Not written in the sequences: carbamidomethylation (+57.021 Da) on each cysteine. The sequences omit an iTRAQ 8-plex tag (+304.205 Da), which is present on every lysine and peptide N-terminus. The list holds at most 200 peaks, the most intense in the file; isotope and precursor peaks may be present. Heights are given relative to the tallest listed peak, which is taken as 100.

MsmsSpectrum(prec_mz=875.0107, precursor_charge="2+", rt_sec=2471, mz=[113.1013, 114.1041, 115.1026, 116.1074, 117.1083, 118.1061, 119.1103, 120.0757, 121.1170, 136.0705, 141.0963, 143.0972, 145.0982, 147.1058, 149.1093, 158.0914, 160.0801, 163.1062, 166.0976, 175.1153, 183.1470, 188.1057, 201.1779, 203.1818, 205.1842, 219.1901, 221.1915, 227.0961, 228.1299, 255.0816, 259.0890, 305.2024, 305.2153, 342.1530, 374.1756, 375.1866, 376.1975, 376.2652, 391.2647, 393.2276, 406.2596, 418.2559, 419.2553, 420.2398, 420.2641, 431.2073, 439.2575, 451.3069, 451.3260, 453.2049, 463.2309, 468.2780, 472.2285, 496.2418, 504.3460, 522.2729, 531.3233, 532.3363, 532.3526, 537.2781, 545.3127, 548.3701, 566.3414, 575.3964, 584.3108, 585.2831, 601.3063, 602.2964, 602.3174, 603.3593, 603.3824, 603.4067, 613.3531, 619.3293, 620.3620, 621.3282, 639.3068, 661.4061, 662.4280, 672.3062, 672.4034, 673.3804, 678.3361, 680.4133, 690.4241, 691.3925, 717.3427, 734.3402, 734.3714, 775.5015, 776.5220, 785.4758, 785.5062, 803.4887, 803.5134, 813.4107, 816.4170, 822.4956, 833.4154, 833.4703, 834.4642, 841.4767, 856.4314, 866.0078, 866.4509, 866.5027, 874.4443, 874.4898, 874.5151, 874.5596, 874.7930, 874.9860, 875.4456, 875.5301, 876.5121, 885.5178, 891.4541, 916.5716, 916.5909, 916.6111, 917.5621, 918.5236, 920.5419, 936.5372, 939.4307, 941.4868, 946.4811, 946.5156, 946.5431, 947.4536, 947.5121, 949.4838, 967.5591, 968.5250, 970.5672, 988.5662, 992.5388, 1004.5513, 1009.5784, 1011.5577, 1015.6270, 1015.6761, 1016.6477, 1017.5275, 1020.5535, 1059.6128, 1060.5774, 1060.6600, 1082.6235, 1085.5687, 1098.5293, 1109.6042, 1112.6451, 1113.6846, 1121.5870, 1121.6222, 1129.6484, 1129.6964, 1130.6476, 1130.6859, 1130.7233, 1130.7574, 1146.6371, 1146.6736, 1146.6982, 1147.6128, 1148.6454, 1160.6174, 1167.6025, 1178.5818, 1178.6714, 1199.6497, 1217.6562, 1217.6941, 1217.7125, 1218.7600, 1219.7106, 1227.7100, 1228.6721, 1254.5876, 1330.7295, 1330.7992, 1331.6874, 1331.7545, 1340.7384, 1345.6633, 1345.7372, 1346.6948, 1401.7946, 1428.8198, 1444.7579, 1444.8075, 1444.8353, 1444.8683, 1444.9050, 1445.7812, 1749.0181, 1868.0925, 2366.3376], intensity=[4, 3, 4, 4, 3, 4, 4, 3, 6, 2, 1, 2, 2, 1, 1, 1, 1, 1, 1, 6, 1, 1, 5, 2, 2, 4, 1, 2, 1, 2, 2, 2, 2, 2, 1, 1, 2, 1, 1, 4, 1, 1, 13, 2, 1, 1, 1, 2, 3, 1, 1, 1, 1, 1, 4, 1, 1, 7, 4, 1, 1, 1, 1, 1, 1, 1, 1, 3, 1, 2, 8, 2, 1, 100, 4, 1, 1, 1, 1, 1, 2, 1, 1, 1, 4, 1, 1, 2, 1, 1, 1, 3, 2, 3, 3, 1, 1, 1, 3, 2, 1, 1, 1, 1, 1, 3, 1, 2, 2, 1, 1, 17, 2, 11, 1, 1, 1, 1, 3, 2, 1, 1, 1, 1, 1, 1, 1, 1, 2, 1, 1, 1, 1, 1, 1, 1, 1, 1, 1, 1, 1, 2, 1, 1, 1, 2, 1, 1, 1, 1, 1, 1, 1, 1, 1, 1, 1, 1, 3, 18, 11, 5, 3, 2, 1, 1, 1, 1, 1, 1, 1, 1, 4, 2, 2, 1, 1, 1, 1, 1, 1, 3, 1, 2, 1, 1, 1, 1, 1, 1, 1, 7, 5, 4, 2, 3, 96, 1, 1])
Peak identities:
393.23 y3
522.27 y4
619.33 y5
734.34 y6
833.42 y7
946.48 y8
1146.64 y10
1217.66 y11
1330.73 y12
419.26 b1
532.34 b2
603.38 b3
803.49 b5
916.59 b6
1015.63 b7
1130.69 b8
1227.71 b9
158.09 y1-NH3
376.20 y3-NH3
601.31 y5-H2O
602.30 y5-NH3
1199.65 y11-H2O
672.40 b4-H2O
673.38 b4-NH3
785.48 b5-H2O
1112.65 b8-H2O
391.26 a1
504.35 a2
775.50 a5
866.01 precursor-H2O++
305.22 cleaved tag
113.10 reporter ion
114.10 reporter ion
115.10 reporter ion
116.11 reporter ion
117.11 reporter ion
118.11 reporter ion
119.11 reporter ion
121.12 reporter ion
Peptide: NLASLIVDPEFAR
Estimated probability: 99%
Modified residues: only the fixed ones | Chemical formula: C72[13C]7H129N20[15N]O23 | Calculated mass: 1747.9775 Da | Cleavages seen: 9 of 12 | Cleavage: one end was not made by the enzyme

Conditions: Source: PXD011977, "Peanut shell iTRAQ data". Sample origin: Arachis hypogaea. Proteolytic enzyme: trypsin. The instrument was TripleTOF 5600.